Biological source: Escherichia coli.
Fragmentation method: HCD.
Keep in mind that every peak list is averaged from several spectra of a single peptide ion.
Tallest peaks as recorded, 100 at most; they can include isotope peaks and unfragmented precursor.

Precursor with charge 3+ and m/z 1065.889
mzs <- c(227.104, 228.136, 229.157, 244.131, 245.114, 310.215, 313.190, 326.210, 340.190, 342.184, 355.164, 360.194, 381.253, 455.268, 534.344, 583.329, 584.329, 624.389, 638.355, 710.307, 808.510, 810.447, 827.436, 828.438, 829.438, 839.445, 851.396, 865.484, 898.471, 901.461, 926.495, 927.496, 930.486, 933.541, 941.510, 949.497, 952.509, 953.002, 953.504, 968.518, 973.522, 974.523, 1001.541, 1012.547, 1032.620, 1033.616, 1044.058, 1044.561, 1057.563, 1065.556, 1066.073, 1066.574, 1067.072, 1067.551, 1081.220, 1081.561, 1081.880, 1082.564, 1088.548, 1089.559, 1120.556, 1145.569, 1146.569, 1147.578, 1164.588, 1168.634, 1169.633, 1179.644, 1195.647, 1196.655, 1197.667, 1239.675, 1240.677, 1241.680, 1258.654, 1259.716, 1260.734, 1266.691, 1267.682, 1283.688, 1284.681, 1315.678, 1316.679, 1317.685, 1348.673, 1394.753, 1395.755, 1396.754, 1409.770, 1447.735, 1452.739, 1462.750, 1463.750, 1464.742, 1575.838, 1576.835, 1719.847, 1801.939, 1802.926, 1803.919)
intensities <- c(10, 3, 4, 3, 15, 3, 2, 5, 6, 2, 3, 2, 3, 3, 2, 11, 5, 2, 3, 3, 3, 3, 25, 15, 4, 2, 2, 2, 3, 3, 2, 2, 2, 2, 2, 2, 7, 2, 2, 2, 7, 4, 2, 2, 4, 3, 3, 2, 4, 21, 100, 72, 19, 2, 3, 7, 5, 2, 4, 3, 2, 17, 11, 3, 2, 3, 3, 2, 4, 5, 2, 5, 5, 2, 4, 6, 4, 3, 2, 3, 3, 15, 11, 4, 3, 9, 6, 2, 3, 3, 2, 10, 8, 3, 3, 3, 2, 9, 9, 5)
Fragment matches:
534.34 → y4
810.45 → y6 +FE
973.52 → y7 +Y
1088.55 → y8 +D
1145.57 → y9 +G
1258.65 → y10 +L
1315.68 → y11 +G
1462.75 → y12 +F
1575.84 → y13 +L
1801.94 → y15 +PE
901.46 → y15^2+
624.39 → b5
808.51 → b7 +AI
1195.65 → b11
1266.69 → b12 +A
1394.75 → b13 +Q
228.14 → int. GLG
310.22 → int. PLV
340.19 → int. PEL
355.16 → int. QPE
381.25 → int. PLVA
974.52 → y7 isotope
1089.56 → y8 isotope
1146.57 → y9 isotope
1147.58 → y9 2nd isotope
1196.66 → b11 isotope
1197.67 → b11 2nd isotope
1267.68 → b12 isotope
1316.68 → y11 isotope
1317.69 → y11 2nd isotope
1395.76 → b13 isotope
1396.75 → b13 2nd isotope
1463.75 → y12 isotope
1464.74 → y12 2nd isotope
1576.84 → y13 isotope
1802.93 → y15 isotope
1803.92 → y15 2nd isotope
Hits:
- KWPLVAITN[Deamidated]GNAQPELFGLGDYFEFVLR | moderate, 80%
- KWPLVAITNGN[Deamidated]AQPELFGLGDYFEFVLR | very low, 20%